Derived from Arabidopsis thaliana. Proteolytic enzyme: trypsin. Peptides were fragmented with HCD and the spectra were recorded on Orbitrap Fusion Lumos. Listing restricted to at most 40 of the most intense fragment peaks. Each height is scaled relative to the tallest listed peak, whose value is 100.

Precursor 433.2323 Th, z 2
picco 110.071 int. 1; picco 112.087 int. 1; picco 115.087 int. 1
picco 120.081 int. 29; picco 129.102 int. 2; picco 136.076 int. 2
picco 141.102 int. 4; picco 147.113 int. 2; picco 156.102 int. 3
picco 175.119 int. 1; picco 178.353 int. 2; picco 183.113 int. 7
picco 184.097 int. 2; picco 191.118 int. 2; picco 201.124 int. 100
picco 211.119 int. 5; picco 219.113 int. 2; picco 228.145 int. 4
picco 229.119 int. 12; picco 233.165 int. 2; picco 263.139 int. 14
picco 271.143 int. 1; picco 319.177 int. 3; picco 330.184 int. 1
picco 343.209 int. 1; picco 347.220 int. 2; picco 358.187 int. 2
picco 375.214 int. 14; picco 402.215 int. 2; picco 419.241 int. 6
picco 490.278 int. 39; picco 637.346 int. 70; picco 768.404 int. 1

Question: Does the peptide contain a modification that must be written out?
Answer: No, none.

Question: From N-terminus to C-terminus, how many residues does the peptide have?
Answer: It contains 7 residues.

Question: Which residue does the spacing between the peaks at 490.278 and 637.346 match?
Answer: The residue mass of phenylalanine (F) is 147.068, which matches the gap of 147.068.

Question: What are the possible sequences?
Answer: DLFARPF (very likely)

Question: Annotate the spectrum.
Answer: [(201.124, "a2"), (637.346, "y5"), (490.278, "y4"), (120.081, "imm F"), (375.214, "internal FAR"), (263.139, "y2"), (229.119, "b2"), (419.241, "y3"), (228.145, "internal AR"), (319.177, "y5^2"), (402.215, "y3-NH3"), (219.113, "internal FA"), (191.118, "internal FA-CO"), (112.087, "imm R-NH3")]

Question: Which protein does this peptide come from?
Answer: Large ribosomal subunit protein eL21z/eL21y (RPL21A, Q43291), residues 13 to 19; number of other genes with the same peptide: 5.

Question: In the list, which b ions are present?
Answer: b2.